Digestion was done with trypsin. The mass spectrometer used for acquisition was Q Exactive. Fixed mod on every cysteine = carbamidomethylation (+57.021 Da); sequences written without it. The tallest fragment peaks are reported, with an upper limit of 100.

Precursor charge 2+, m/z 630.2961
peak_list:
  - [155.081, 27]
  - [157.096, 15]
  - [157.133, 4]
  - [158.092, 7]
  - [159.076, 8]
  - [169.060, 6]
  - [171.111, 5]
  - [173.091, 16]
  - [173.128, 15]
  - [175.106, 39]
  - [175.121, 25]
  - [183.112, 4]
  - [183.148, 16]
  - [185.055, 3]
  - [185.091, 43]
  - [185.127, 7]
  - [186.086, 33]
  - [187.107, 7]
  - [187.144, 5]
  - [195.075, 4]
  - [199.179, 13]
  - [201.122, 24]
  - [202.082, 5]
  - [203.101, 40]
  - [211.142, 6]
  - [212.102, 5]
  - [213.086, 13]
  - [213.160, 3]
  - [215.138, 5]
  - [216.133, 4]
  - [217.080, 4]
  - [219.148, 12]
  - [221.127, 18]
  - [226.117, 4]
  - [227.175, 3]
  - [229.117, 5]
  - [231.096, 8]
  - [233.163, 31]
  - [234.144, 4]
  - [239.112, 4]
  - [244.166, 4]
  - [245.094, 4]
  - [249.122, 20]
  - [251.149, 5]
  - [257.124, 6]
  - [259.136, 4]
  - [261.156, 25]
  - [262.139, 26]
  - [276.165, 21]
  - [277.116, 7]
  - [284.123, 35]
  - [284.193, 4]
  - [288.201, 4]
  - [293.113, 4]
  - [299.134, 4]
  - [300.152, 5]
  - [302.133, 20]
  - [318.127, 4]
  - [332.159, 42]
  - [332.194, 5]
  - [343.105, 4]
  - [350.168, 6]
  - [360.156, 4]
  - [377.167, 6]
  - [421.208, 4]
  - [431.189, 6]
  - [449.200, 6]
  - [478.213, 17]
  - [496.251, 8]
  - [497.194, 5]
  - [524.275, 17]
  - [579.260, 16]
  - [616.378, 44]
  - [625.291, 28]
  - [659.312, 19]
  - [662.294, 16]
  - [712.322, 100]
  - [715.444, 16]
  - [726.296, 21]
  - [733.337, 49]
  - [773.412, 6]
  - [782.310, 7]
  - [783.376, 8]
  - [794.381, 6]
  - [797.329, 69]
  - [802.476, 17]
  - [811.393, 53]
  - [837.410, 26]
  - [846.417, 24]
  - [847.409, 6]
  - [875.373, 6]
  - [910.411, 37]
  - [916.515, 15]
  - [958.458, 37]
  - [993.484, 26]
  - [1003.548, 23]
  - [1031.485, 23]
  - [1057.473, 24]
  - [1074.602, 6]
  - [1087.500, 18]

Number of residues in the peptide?
11 amino acid residues.

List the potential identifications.
* ATEFVSGYETR (99%)

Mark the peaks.
y1 at 175.121, y2 at 276.165, y5 at 625.291, y6 at 712.322, y7 at 811.393, y8 at 958.458, y9 at 1087.500, b2 at 173.091, b3 at 302.133, b4 at 449.200, y1-NH3 at 158.092, y2-NH3 at 259.136, b2-H2O at 155.081, b3-H2O at 284.123, b4-H2O at 431.189, a4 at 421.208

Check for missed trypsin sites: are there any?
No.

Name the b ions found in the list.
b2, b3 and b4.

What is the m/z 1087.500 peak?
Assignment for m/z 1087.500: y9, i.e. the last 9 residues (EFVSGYETR), charge 1+.